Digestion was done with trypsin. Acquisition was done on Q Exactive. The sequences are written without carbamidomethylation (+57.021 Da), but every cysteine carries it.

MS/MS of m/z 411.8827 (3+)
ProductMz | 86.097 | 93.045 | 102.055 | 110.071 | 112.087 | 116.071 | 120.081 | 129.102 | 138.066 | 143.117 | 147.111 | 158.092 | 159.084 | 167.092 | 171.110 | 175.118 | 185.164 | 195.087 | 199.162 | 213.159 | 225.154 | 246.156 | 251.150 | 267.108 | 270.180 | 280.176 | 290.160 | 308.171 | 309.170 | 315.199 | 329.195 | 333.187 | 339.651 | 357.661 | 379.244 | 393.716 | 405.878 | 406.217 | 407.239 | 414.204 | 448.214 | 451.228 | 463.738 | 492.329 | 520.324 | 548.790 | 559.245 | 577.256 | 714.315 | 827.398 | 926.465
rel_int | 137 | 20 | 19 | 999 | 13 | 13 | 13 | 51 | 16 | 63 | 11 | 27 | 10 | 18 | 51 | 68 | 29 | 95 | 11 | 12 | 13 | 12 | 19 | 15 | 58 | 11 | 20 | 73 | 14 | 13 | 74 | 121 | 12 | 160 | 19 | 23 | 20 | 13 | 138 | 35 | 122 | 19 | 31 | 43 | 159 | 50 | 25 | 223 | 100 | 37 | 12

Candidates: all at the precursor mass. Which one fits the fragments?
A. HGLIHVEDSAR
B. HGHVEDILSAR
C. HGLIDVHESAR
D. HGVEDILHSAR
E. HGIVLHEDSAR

Selected: E, HGIVLHEDSAR. Matched b and y ions by option: 13 for A, 6 for B, 9 for C, 7 for D and 19 for E.

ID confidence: 99%
Peak annotations: 110.071 -> Imm-H | 577.256 -> y5 | 357.661 -> y6++ | 520.324 -> b5 | 407.239 -> b4 | 86.097 -> Imm-L/I | 448.214 -> y4 | 333.187 -> y3 | 714.315 -> y6 | 195.087 -> b2 | 329.195 -> b6++ | 308.171 -> b3 | 175.118 -> y1 | 270.180 -> internal GIV | 548.790 -> y10++ | 492.329 -> a5 | 827.398 -> y7 | 414.204 -> y7++ | 463.738 -> y8++ | 185.164 -> internal IV-CO | 158.092 -> y1-NH3 | 559.245 -> y5-H2O | 393.716 -> b7++ | 405.878 -> precursor-H2O+++ | 290.160 -> b3-H2O | 251.150 -> internal LH | 451.228 -> b8++ | 102.055 -> Imm-E | 379.244 -> a4 | 167.092 -> a2 | 267.108 -> internal HE | 112.087 -> Imm-R-NH3 | 213.159 -> internal IV | 926.465 -> y8 | 246.156 -> y2 | 280.176 -> a3